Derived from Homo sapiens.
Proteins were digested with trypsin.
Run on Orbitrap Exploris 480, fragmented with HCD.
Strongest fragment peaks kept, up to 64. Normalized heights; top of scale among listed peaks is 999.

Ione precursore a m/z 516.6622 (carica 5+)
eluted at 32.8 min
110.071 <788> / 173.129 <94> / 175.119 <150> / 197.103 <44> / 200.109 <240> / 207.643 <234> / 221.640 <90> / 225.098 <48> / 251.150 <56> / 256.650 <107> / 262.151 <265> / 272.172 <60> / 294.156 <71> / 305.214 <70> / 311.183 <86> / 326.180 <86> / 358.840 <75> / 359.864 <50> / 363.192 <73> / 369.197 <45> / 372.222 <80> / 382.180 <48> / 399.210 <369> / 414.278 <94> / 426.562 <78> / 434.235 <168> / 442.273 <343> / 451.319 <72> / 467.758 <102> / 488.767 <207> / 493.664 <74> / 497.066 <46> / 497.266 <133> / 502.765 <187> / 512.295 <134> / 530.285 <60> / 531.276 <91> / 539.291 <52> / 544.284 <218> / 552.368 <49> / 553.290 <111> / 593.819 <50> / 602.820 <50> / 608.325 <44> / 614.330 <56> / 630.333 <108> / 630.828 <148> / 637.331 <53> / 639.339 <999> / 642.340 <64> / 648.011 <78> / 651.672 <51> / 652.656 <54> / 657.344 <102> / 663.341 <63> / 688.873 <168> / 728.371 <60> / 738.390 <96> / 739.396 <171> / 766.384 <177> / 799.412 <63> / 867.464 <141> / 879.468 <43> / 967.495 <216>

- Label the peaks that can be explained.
  639.339: y12^2 | 110.071: imm H | 399.210: y3 | 442.273: b1 | 262.151: y2 | 200.109: y3^2 | 967.495: y9 | 502.765: b6-98^2 | 739.396: y14^2 | 434.235: b5-98^2 | 688.873: y13^2 | 175.119: y1 | 630.828: y12-17^2 | 867.464: b5-98 | 512.295: y4 | 553.290: b7-98^2 | 630.333: y12-18^2 | 256.650: y4^2 | 414.278: a1 | 221.640: b1^2 | 311.183: PGR internal | 426.562: y12^3 | 305.214: tag ion | 799.412: y7 | 728.371: y6 | 251.150: LH internal | 602.820: b8-98^2 | 382.180: y3-17 | 225.098: HS internal | 497.066: p-98^5 | 197.103: HS-28 internal

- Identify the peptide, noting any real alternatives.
  1. (tmtpro)-HLS(ph)QDHTVPGRPAASELHSR | very high, 99%

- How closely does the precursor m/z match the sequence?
  Since the calculated m/z is 516.6618, the error works out to +0.8 ppm.

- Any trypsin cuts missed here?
  Missed cleavages: none.